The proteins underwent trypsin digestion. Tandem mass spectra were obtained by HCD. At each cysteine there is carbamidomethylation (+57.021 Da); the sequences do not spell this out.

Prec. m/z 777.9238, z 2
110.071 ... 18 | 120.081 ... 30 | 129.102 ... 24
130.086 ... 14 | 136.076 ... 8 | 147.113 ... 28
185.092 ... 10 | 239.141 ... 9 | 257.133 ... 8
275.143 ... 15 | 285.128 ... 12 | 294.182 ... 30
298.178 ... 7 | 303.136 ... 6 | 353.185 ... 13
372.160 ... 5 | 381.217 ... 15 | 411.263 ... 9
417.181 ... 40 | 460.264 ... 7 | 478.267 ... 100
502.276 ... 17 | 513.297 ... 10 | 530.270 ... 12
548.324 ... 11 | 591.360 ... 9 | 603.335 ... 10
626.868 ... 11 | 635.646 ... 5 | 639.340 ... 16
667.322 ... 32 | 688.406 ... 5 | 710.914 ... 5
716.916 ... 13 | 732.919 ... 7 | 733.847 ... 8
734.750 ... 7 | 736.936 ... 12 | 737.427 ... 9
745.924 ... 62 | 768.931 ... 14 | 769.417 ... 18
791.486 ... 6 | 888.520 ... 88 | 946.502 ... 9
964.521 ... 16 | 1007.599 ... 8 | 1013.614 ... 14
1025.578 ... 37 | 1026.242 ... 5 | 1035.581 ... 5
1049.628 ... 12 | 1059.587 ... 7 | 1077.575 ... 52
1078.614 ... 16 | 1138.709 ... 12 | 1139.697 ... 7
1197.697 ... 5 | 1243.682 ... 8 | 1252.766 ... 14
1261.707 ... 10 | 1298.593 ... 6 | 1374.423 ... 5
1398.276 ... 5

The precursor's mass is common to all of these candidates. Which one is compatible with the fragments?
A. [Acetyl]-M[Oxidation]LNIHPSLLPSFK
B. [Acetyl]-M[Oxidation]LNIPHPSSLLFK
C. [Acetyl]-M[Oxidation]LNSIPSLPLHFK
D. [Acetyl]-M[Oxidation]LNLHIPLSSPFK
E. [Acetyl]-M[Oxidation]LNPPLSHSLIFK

Answer: A, [Acetyl]-M[Oxidation]LNIHPSLLPSFK.

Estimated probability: 0.99
Assigned peaks: 478.267 -> y4+, 888.520 -> y8+, 745.924 -> precursor-CH4SO++, 1077.575 -> b9+, 417.181 -> b3+, 1025.578 -> y9+, 667.322 -> b5+, 294.182 -> y2+, 120.081 -> imm(F), 147.113 -> y1+, 129.102 -> y1-H2O+, 110.071 -> imm(H), 769.417 -> precursor-NH3++, 275.143 -> a2+, 381.217 -> y3+, 130.086 -> y1-NH3+, 353.185 -> b3-CH4SO+, 285.128 -> b2-H2O+, 530.270 -> b4+, 626.868 -> y11++, 185.092 -> int(PS), 513.297 -> y9++, 411.263 -> int(PSLL), 239.141 -> b2-CH4SO+, 591.360 -> y5+, 460.264 -> y4-H2O+, 298.178 -> int(PSL), 303.136 -> b2+